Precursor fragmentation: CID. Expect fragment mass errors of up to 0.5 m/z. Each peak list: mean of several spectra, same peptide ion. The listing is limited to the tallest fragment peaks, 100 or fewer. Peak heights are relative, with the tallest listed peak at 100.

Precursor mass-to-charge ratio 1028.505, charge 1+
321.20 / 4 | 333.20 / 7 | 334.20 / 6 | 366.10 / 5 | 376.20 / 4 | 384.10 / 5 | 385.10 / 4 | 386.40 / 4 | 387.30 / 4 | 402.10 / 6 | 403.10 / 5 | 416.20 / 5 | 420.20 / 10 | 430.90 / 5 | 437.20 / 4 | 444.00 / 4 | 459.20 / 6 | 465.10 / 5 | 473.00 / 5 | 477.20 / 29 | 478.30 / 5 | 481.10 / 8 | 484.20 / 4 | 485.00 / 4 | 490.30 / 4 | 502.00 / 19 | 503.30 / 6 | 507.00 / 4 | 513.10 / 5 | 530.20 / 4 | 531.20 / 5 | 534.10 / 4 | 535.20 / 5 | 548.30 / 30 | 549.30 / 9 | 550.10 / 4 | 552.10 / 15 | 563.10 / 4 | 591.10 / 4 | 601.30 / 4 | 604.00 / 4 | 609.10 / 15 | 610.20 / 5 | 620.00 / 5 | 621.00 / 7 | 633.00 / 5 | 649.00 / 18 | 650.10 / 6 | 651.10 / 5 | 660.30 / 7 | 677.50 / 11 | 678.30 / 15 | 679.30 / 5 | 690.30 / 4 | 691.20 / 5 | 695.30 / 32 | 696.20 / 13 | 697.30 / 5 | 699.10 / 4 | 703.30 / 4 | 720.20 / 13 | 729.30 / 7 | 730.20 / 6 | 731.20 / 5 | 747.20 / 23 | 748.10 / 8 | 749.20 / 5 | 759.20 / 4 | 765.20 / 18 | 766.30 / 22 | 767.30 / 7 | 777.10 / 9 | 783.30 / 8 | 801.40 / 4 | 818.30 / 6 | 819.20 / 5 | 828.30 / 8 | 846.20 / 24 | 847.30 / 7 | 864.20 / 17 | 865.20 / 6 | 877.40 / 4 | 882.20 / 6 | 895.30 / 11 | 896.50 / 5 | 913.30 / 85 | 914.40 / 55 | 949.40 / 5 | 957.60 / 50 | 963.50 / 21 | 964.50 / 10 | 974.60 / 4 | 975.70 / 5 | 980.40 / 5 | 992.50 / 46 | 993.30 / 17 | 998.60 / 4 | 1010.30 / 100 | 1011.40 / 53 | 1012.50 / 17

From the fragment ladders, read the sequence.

The precursor at m/z 1028.505, charge 1+, has a neutral mass of 1027.498 Da.

Series: y; read from: C-terminus; start: water plus a proton (19.018):
y 420.20: +401.18 = unidentified residues
y 477.20: +57.00 = G
y 548.30: +71.10 = A
y 695.30: +147.00 = F
y 766.30: +71.00 = A
y 913.30: +147.00 = F
Spacing between the final y ion and MH+: 115.21 = D

Take a proton (1.007) as the start and read the b series from the N-terminus:
b 552.10: +551.09 = unidentified residues
b 609.10: +57.00 = G
Step from the last b ion to MH+ less water: 401.39 = unidentified residues

That gives DFAFAG[401.18]; these steps do not settle the rest.

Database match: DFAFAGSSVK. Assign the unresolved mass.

Gap 401.18 -> SSVK (401.227)
Total: 1027.497 Da calculated, 1027.498 Da from the precursor.

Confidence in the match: 99%
Ion assignments:
p-H2O	1010.30
y9	913.30
y9 isotope	914.40
y7	695.30
y6	548.30
y5	477.20
y8	766.30
b8-H2O	765.20
b9-H2O	864.20
b6	609.10
b5	552.10
y7-NH3 or b7-H2O	678.30
y9-H2O	895.30
y4	420.20
y6 isotope	549.30
y8 isotope	767.30
b9-H2O isotope	865.20
y5 isotope	478.30
b6 isotope	610.20